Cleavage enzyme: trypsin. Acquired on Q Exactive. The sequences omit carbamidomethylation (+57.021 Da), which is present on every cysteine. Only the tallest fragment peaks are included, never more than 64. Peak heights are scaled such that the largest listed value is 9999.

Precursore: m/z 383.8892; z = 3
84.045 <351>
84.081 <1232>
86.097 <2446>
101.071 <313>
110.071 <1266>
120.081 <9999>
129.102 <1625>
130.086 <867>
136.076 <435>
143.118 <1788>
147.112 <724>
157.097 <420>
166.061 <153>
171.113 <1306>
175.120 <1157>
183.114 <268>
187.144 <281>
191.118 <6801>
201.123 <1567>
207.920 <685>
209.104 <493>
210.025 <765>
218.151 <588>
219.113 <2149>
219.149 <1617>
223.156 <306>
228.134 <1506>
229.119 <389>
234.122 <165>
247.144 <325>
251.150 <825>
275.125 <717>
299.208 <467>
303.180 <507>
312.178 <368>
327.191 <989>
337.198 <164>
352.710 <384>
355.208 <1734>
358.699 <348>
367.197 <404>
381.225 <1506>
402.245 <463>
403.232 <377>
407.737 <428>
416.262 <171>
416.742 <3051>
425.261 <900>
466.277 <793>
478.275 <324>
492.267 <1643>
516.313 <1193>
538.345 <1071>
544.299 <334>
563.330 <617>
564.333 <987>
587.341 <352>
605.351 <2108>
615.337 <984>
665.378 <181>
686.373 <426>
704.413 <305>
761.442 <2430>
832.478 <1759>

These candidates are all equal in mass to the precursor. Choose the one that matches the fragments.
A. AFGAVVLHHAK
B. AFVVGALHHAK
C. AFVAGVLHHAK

The answer is C. b and y ions that find a matching peak: 11 for A, 10 for B and 14 for C.

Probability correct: 0.99
Fragment assignments: y1 +K (147.112) | y2 +A (218.151) | y3 +H (355.208) | y4 +H (492.267) | y5 +L (605.351) | y5^2 (303.180) | y6 +V (704.413) | y6^2 (352.710) | y7 +G (761.442) | y7^2 (381.225) | y8 +A (832.478) | y8^2 (416.742) | y9^2 +V (466.277) | b2 +AF (219.113) | y1-H2O (129.102) | y1-NH3 (130.086) | y2-NH3 (201.123) | y3-H2O (337.198) | a2 (191.118) | internal VA-CO (143.118) | internal GV (157.097) | internal VA (171.113) | internal HA (209.104) | internal FV-CO (219.149) | internal LH-CO (223.156) | internal VAG (228.134) | internal FV (247.144) | internal LH (251.150) | internal HH (275.125) | imm. K-NH3 (84.081) | imm. L/I (86.097) | imm. H (110.071) | imm. F (120.081)